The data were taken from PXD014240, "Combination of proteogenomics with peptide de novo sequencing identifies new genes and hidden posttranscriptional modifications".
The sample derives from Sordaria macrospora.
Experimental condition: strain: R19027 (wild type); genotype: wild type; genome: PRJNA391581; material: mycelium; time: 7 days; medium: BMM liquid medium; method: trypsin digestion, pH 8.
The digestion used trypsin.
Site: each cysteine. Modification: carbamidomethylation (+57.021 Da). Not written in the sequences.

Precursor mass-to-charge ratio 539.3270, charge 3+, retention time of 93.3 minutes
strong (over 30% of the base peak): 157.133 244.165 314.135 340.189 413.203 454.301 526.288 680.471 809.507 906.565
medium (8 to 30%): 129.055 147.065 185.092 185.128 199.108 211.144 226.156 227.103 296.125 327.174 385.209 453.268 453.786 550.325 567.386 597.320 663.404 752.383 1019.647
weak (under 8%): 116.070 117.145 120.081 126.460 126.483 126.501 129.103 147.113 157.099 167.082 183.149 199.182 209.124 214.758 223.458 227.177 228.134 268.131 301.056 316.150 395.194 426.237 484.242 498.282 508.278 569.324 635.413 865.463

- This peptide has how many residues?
  15 residues.

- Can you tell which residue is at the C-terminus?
  Lysine, written K.

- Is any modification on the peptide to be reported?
  No, none to report.

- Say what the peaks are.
  y1 +K = 147.113; y2 +P = 244.165; y4 +PL = 454.301; y5 +L = 567.386; y6 +L = 680.471; y7 +E = 809.507; y8 +P = 906.565; y8^2 = 453.786; y9 +I = 1019.647; b2 +AL = 185.128; b6 = 597.320; y1-18 = 129.103; y2-18 = 226.156; a2 = 157.133; int PS-28 = 157.099; int PS-18 = 167.082; int LP-28 = 183.149; int PS = 185.092; int PE-28 = 199.108; int LL-28 = 199.182; int LP = 211.144; int PE = 227.103; int LL = 227.177; int PSE-18 = 296.125; int PSE = 314.135; int SEV = 316.150; int IPE = 340.189; int PSEV = 413.203; int IPEL = 453.268; int PSEVI = 526.288; int PELLP = 550.325; int PELLPL = 663.404

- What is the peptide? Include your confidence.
  ALPSEVIPELLPLPK [very high, 99%]

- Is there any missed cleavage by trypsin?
  Count: 0.

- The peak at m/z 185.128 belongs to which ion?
  m/z 185.128 = b2; the first 2 residues (AL), charge 1+.

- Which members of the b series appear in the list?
  b2 and b6.

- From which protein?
  Involucrin repeat protein (SMACR_04816, A0A8S8ZXQ8), residues 3229 to 3243.